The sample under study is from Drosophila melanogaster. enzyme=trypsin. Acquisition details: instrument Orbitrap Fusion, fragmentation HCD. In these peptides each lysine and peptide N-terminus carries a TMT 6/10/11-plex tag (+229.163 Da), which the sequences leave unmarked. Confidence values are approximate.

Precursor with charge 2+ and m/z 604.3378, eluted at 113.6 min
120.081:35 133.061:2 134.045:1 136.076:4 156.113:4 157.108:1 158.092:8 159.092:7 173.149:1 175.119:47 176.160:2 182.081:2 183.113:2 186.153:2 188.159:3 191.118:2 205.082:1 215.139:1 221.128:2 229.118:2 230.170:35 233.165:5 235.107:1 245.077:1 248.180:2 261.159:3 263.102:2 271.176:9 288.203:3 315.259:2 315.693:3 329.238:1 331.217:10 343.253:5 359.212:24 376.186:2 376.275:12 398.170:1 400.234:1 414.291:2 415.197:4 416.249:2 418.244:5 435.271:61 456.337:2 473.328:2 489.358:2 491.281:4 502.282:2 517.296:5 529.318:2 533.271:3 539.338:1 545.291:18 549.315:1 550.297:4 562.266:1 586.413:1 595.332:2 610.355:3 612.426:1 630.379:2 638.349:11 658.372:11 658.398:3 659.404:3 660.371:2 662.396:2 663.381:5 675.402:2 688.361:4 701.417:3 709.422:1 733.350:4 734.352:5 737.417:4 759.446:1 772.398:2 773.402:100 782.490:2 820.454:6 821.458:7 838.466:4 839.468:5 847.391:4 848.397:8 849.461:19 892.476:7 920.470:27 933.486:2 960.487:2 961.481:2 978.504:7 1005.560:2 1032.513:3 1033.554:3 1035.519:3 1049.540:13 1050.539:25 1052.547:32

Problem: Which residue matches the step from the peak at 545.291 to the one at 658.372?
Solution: The gap is 113.081, which matches leucine or isoleucine (L/I), residue mass 113.084.

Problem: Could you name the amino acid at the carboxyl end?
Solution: Arginine, i.e. R.

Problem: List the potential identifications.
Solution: EWLDFLR - secure

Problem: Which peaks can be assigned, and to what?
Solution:
y1: 175.12
y2: 288.20
y3: 435.27
y4: 550.30
y5: 663.38
y6: 849.46
b1: 359.21
b2: 545.29
b3: 658.37
b4: 773.40
b5: 920.47
b6: 1033.55
y1-18: 157.11
y1-17: 158.09
y2-17: 271.18
y3-17: 418.24
y4-17: 533.27
a1: 331.22
a2: 517.30
a3: 630.38
a5: 892.48
a6: 1005.56
prec-18(2+): 595.33
int. LD: 229.12
int. FL-28: 233.17
int. DF-28: 235.11
int. FL: 261.16
int. DF: 263.10
int. LDF: 376.19
int. WLD: 415.20
int. WLDF: 562.27
F immonium: 120.08
W immonium: 159.09
intact tag: 230.17

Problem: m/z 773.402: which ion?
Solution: m/z 773.402 is due to b4, that is, the first 4 residues (EWLD), charge 1+.

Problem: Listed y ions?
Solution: y1, y2, y3, y4, y5 and y6.

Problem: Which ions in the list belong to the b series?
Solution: b1, b2, b3, b4, b5 and b6.

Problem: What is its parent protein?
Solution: MIP04818p (CG14786-RA, C3KGM3), residues 862 to 868 (not unique: other genes encoding it, 1).